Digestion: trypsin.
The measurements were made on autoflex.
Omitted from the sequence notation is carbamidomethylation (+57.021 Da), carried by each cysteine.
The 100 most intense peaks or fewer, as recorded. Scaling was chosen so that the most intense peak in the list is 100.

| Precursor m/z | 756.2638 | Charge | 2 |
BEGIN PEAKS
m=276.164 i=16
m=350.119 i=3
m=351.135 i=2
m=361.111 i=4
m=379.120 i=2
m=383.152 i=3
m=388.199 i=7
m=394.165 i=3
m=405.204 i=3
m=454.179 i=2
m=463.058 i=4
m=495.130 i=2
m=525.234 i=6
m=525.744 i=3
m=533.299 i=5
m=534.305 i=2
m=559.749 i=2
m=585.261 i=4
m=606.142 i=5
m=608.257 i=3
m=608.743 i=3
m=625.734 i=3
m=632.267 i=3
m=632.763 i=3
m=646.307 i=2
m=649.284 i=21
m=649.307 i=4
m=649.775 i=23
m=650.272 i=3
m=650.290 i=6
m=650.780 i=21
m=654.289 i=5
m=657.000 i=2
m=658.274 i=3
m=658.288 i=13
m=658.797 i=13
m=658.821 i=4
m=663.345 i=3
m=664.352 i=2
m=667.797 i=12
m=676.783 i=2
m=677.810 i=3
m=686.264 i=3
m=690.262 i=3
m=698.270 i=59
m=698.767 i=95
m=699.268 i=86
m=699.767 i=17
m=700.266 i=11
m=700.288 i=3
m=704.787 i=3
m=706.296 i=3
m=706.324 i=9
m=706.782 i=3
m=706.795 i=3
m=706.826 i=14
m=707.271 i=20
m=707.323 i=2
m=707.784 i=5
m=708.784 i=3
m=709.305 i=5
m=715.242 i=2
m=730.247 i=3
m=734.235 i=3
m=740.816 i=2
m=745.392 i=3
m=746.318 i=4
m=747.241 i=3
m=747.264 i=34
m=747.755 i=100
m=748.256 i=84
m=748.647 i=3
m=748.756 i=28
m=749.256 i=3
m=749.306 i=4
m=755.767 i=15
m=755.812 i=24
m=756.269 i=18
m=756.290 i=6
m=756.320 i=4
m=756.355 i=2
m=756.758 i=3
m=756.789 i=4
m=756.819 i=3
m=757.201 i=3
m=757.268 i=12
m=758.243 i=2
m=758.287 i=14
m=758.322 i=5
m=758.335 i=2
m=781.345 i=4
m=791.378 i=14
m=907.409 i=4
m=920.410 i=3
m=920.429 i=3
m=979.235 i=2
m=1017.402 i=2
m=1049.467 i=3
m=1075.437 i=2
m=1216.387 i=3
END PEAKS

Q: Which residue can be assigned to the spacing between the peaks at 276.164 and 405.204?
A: The residue mass of glutamate (E) is 129.043, which matches the gap of 129.040.

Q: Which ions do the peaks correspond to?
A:
  276.164 y2
  405.204 y3
  533.299 y4
  791.378 y6
  920.429 y7
  1049.467 y8
  525.234 y8(2+)
  608.743 y9(2+)
  463.058 b3
  979.235 b7
  559.749 y9-98(2+)
  707.271 precursor-98(2+)
  747.264 precursor-18(2+)
  747.755 precursor-17(2+)
  534.305 y4 13C
  748.256 precursor-17(2+) 13C
  748.756 precursor-17(2+) 13C2
  749.256 precursor-17(2+) 13C3

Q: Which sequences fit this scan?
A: {"QS(ph)S(ph)EEEEKETR": "very high, 99%"}

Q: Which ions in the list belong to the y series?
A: y2, y3, y4, y6, y7, y8 and y9.